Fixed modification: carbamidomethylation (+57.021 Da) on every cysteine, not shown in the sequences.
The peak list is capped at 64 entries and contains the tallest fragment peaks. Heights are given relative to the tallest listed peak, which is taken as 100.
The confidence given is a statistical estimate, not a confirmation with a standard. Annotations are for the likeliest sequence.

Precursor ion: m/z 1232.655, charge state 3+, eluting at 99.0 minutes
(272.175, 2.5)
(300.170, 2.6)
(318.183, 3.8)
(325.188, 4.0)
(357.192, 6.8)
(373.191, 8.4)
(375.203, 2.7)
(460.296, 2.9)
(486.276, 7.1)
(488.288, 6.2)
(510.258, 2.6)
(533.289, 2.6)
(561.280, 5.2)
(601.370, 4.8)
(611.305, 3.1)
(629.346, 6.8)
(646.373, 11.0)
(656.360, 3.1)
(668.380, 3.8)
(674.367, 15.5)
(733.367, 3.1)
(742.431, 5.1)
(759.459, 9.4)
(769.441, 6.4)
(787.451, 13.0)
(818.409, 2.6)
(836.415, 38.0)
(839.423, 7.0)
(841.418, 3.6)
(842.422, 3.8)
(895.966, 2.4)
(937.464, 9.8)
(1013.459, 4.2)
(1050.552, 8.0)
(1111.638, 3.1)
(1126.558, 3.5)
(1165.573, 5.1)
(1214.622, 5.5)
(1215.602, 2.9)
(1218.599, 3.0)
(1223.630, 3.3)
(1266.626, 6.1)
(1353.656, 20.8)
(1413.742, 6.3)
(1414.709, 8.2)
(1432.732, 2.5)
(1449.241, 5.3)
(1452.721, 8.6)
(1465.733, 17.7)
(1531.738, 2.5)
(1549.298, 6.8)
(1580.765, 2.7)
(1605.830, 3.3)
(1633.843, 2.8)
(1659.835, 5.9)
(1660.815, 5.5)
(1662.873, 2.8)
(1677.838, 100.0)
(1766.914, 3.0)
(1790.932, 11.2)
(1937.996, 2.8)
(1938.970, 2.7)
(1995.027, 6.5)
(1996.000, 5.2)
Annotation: 1465.733: y14; 373.191: b3; 1050.552: b19-H2O++; 486.276: b4; 1549.298: y29++; 1449.241: y27++; 1013.459: y10; 842.422: y8 isotope; 668.380: b6-H2O; 841.418: y8; 1126.558: y11; 1605.830: y30++; 733.367: y14++; 1766.914: y17
Leading candidate: IMQLISIAPENLQHDIITSLPEILGDSQHADVGK
How sure: 90%
Close rivals: nothing close
Elemental formula: C162H267N43O53S
Share of listed intensity explained: 17%
Bonds covered: 9 of 33
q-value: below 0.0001
Protein match: Fanconi anemia group D2 protein (FANCD2, Q9BXW9)
Measured neutral mass: 3694.943 Da
Order not shown by the fragments: I1-Q3, S6-I7, A8-I17, T18-L20, P21-I23, G25-D26, S27-K34

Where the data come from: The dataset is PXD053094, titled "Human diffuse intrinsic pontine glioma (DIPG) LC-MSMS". Sample: Homo sapiens. Sample conditions: material: anti-Flag immunoprecipitate from whole-cell lysate; extract: Flag affinity pull-down, SDS-PAGE gel bands. Cleavage enzyme: trypsin. Fragment spectra were generated by HCD and measured on Q Exactive HF.